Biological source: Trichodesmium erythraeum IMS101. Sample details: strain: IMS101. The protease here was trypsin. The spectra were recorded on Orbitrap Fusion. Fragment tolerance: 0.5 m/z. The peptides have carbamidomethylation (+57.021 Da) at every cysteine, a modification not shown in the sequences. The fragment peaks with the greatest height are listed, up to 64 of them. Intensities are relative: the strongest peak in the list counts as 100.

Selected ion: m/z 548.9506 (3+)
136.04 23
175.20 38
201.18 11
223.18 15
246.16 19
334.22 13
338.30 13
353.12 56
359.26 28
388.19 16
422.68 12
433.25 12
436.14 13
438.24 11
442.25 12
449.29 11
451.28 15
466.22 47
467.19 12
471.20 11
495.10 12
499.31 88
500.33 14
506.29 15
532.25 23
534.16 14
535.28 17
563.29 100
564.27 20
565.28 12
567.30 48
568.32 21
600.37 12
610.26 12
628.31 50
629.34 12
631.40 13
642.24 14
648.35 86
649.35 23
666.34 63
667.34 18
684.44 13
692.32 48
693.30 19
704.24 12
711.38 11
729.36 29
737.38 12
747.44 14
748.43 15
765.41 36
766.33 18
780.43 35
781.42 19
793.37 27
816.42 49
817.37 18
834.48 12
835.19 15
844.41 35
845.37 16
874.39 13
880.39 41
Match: NTHITVVSTEGM(+15.99)IAR
Match confidence: 0.99
Modifications: oxidation on M12
Molecular formula: C68H117N21O24S
Matched intensity: 50%
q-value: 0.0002
Source protein: NYN domain-containing protein (Tery_4322, Q10WQ8)
Location: 133-147
Organism: Trichodesmium erythraeum
Fragment annotation: y1 175.20, y2 246.16, b3 353.12, y3 359.26, a4 438.24, b4 466.22, b4+i 467.19, y4 506.29, y5 563.29, y5+i 564.27, b5 567.30, b5+i 568.32, b6-H2O 648.35, b6 666.34, b6+i 667.34, y6 692.32, y6+i 693.30, b7-H2O 747.44, b7 765.41, b7+i 766.33, y7 793.37, b8-H2O 834.48, y8 880.39